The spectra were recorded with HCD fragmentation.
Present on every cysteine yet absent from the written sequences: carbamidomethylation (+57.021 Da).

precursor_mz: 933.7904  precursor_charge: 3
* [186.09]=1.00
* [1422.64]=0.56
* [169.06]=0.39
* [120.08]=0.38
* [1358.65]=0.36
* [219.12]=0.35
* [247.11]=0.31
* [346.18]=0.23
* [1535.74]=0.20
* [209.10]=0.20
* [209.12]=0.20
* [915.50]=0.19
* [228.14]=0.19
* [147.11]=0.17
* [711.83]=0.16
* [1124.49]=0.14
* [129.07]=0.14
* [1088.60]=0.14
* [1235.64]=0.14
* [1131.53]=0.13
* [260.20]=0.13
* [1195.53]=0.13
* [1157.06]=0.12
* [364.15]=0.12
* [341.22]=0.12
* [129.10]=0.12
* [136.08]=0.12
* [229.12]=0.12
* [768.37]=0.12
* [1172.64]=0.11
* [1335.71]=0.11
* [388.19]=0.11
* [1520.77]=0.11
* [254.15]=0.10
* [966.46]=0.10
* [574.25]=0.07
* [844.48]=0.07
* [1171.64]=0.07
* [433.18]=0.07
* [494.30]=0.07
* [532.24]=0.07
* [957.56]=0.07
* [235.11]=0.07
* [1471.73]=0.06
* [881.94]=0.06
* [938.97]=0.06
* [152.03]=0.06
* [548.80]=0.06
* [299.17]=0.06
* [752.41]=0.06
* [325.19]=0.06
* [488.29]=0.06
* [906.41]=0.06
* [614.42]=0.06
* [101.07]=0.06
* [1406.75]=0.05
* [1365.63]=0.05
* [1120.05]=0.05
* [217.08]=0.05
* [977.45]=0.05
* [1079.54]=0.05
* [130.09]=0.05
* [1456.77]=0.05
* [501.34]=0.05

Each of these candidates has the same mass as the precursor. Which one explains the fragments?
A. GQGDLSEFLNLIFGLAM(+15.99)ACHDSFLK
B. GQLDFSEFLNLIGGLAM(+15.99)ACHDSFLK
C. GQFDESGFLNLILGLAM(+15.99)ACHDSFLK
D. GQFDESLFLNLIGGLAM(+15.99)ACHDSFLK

The answer is GQLDFSEFLNLIGGLAM(+15.99)ACHDSFLK, option B.

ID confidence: 99%
Explained peaks: 147.11: y1 | 260.20: y2 | 494.30: y4 | 906.41: y7 | 977.45: y8 | 1124.49: y9 | 1195.53: y10 | 1365.63: y12 | 1422.64: y13 | 711.83: y13++ | 1535.74: y14 | 768.37: y14++ | 881.94: y16++ | 1120.05: y20++ | 186.09: b2 | 299.17: b3 | 129.10: y1-H2O | 130.09: y1-NH3 | 1131.53: y10-CH4SO | 1358.65: y13-CH4SO | 1471.73: y14-CH4SO | 169.06: b2-NH3 | 217.08: int. SE | 228.14: int. LN | 229.12: int. LD | 235.11: int. FS | 341.22: int. LNL | 364.15: int. FSE | 488.29: int. FLNL | 101.07: immonium Q | 120.08: immonium F